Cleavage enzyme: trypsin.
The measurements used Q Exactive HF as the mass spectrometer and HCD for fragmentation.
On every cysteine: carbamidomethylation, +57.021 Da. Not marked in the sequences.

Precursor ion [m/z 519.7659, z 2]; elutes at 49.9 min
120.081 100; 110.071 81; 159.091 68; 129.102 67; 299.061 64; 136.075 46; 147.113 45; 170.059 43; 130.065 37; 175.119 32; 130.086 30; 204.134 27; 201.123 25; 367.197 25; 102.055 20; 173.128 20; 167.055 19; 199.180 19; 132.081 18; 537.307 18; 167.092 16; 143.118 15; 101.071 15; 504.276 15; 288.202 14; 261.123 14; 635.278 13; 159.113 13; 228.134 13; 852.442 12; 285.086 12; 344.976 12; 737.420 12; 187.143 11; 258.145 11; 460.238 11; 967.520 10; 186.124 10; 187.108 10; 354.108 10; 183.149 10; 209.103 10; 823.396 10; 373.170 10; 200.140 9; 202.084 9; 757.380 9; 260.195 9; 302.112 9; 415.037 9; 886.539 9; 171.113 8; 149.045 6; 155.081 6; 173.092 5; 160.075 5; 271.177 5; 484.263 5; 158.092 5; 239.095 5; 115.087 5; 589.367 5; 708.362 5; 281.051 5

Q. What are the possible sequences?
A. WDSIGLYGK (confident, 99%)

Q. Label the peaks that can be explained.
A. 147.113 = y1, 204.134 = y2, 367.197 = y3, 537.307 = y5, 737.420 = y7, 852.442 = y8, 302.112 = b2, 129.102 = y1-H2O, 130.086 = y1-NH3, 186.124 = y2-H2O, 187.108 = y2-NH3, 258.145 = internal-SIG, 373.170 = internal-DSIG, 136.075 = Y immonium, 159.091 = W immonium

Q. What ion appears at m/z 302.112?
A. You are looking at b2 at m/z 302.112, which corresponds to the first 2 residues (WD), charge 1+.